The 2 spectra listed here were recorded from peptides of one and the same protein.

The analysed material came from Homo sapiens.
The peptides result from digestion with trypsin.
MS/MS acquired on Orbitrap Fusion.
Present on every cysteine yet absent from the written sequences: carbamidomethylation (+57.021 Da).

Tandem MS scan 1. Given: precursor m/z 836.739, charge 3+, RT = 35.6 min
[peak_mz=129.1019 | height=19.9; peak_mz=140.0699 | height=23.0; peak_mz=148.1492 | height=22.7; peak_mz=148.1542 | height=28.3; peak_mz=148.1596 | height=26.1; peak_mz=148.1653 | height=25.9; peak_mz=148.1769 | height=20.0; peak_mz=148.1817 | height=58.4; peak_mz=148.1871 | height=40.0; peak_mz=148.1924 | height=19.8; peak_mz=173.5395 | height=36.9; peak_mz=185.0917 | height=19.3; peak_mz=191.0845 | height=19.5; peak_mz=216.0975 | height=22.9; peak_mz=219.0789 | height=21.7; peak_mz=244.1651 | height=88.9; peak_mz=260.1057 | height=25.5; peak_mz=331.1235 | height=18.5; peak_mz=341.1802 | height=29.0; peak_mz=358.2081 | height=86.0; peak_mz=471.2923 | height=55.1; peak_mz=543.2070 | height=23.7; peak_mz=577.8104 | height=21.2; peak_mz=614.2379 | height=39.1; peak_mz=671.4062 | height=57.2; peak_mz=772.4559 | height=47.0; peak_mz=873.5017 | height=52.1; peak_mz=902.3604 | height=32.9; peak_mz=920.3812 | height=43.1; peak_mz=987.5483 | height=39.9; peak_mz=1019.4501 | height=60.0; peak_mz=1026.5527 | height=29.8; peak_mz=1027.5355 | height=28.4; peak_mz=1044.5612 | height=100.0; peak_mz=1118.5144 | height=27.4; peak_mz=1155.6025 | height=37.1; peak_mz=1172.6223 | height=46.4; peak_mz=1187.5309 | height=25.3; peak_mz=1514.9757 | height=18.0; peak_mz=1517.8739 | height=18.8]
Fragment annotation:
  244.1651 y(2)
  358.2081 y(3)
  471.2923 y(4)
  671.4062 y(6)
  772.4559 y(7)
  873.5017 y(8)
  987.5483 y(9)
  1044.5612 y(10)
  1172.6223 y(11)
  920.3812 b(8)
  1019.4501 b(9)
  1118.5144 b(10)
  129.1019 y(1)-H2O
  341.1802 y(3)-NH3
  1026.5527 y(10)-H2O
  1027.5355 y(10)-NH3
  1155.6025 y(11)-NH3
  577.8104 y(11)-H2O 2+
  543.2070 b(5)-H2O
  614.2379 b(6)-H2O
  902.3604 b(8)-H2O
  1187.5309 b(11)-H2O
  191.0845 internal SM-CO
  216.0975 internal SQ
  219.0789 internal SM
  260.1057 internal CV
  331.1235 internal SQD
Candidate: ETSQDAKCVVSMQGNTTSIINPK, very high, 99%

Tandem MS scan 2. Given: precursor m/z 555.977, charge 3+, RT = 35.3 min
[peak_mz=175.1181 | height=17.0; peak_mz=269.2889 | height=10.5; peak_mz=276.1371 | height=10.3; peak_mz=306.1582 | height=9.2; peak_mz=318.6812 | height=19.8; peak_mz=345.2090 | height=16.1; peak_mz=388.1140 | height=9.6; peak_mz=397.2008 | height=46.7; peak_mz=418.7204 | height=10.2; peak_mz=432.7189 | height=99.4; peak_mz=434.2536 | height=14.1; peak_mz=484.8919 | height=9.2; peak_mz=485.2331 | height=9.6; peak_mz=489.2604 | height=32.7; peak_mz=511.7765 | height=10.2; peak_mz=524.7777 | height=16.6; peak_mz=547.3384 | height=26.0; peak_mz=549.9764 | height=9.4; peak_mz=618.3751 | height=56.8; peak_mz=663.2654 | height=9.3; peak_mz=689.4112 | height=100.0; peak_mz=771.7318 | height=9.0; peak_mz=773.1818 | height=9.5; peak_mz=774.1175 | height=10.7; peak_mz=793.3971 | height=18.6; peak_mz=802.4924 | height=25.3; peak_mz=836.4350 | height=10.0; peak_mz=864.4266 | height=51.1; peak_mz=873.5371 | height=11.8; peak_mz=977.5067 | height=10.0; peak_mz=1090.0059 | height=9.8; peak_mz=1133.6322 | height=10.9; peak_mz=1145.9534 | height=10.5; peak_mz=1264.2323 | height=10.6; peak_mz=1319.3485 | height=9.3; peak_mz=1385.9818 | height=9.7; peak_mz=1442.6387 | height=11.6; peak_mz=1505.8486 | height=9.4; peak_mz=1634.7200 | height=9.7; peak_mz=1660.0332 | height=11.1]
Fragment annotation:
  175.1181 y(1)
  306.1582 y(2)
  434.2536 y(3)
  547.3384 y(4)
  618.3751 y(5)
  689.4112 y(6)
  345.2090 y(6) 2+
  802.4924 y(7)
  873.5371 y(8)
  276.1371 b(5) 2+
  793.3971 b(7)
  397.2008 b(7) 2+
  864.4266 b(8)
  432.7189 b(8) 2+
  977.5067 b(9)
  489.2604 b(9) 2+
  524.7777 b(10) 2+
  836.4350 a(8)
  549.9764 prec-H2O 3+
Candidate: HGRAEIEALAALKMR, very high, 99%

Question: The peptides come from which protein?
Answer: Kinesin-like protein KIF1C (KIF1C, O43896).

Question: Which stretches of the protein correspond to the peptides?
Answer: ETSQDAKCVVSMQGNTTSIINPK (19-41), HGRAEIEALAALKMR (766-780).

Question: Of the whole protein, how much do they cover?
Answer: Coverage by residue: 38 of 1103 (3%).